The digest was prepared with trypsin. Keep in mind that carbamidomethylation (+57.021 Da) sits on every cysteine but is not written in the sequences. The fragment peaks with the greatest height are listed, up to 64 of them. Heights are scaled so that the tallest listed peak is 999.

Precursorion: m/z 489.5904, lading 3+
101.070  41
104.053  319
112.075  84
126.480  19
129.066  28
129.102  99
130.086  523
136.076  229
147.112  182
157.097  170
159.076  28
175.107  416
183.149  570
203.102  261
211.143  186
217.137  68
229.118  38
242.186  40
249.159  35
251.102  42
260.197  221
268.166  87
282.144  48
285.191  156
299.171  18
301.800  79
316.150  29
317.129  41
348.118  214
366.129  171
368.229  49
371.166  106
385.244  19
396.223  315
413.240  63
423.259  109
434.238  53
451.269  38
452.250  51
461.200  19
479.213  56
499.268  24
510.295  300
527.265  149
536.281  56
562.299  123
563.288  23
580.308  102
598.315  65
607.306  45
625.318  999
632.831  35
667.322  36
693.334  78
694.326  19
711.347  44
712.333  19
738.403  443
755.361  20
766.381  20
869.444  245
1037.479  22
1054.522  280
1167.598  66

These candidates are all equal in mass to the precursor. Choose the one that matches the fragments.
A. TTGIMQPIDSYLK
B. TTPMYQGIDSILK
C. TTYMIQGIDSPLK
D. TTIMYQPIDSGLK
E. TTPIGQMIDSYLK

Candidate E: TTPIGQMIDSYLK.

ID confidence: secure
Marked peaks:
ion	m/z
y5	625.318
int(PI-CO)	183.149
y1-NH3	130.086
y6	738.403
a2	175.107
M immonium	104.053
int(PIGQ)	396.223
y4	510.295
y9	1054.522
b2	203.102
y7	869.444
Y immonium	136.076
y2	260.197
int(DSY-H2O)	348.118
int(PI)	211.143
y1	147.112
int(DSY)	366.129
int(PIGQM)	527.265
y3	423.259
b6-H2O	580.308
y1-H2O	129.102
int(PIG)	268.166
y10	1167.598
b6	598.315
b4	413.240
int(IDSY)	479.213
b5-H2O	452.250
b3-H2O	282.144
y5-H2O	607.306
b7-H2O	711.347
int(SY)	251.102
Q immonium	101.070
int(GQM)	317.129
y2-H2O	242.186
int(ID)	229.118
y11^2	632.831
int(IDS)	316.150
a4	385.244
b7-NH3	712.333
int(IGQ)	299.171